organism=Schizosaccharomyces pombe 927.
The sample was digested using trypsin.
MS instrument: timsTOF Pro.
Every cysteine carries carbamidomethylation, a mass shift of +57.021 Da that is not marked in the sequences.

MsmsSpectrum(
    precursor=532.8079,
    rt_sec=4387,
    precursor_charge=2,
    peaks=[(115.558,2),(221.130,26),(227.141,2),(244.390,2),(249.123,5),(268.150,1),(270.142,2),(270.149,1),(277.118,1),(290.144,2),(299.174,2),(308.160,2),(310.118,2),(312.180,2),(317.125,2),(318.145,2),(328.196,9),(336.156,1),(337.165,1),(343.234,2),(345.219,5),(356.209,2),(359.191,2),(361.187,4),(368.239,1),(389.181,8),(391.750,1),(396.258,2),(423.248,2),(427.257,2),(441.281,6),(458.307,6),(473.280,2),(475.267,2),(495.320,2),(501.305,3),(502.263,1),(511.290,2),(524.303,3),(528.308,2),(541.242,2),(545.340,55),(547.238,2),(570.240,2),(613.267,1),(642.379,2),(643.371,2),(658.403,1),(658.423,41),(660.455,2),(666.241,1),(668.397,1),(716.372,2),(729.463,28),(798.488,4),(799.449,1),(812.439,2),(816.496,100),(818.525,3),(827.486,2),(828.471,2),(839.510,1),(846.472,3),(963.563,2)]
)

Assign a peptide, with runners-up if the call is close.
TFSAISLGLR
Probability correct: 99%
Lower-ranked matches: -

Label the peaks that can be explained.
a2 (221.130) | b2 (249.123) | a3 (308.160) | b3-H2O (318.145) | y3-NH3 (328.196) | b3 (336.156) | y3 (345.219) | internal SAIS (359.191) | b4-H2O (389.181) | y4-NH3 (441.281) | y4 (458.307) | y9-H2O++ (473.280) | b5-H2O (502.263) | parent-NH3++ (524.303) | y5-NH3 (528.308) | y5 (545.340) | y6 (658.423) | y7 (729.463) | y8-H2O (798.488) | y8 (816.496) | y9 (963.563)

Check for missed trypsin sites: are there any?
There are none.